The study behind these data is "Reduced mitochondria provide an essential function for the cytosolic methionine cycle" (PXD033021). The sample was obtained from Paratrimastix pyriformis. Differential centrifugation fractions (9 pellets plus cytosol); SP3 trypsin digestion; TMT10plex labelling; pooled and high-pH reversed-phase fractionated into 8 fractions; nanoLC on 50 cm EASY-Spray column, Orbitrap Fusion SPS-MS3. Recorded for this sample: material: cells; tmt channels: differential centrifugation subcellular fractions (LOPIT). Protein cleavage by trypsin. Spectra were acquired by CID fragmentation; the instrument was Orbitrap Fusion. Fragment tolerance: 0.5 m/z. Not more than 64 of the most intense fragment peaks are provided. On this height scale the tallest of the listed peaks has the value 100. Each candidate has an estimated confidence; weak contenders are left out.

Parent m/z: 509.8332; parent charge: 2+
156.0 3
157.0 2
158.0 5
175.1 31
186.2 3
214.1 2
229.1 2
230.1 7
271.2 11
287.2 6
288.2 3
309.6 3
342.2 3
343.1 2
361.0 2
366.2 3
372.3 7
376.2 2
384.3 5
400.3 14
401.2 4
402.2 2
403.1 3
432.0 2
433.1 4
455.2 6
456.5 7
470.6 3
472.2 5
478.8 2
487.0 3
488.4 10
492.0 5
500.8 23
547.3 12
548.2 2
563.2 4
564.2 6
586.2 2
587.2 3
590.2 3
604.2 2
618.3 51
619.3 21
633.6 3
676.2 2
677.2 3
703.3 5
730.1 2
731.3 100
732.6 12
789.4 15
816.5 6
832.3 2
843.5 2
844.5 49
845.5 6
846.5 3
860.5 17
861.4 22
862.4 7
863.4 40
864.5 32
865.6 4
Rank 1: [+229.1629]-GIFALLR, probability 0.99
Formula: C46[13C]4H84N11[15N]O10
Error: -1.9 ppm
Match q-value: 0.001
Protein: F-box domain-containing protein (PAPYR_993, A0ABQ8UTB3)
Measured neutral mass: 1017.652 Da
Residues whose order the peaks leave open: none
Peak annotations:
175.1 → y1
271.2 → y2-NH3
287.2 → b1
288.2 → y2
372.3 → a2
384.3 → y3-NH3
400.3 → b2
455.2 → y4-NH3
472.2 → y4
500.8 → prec-H2O++
547.3 → b3
548.2 → b3 isotope
618.3 → b4
619.3 → y5
731.3 → b5
732.6 → y6
816.5 → a6
844.5 → b6
845.5 → b6 isotope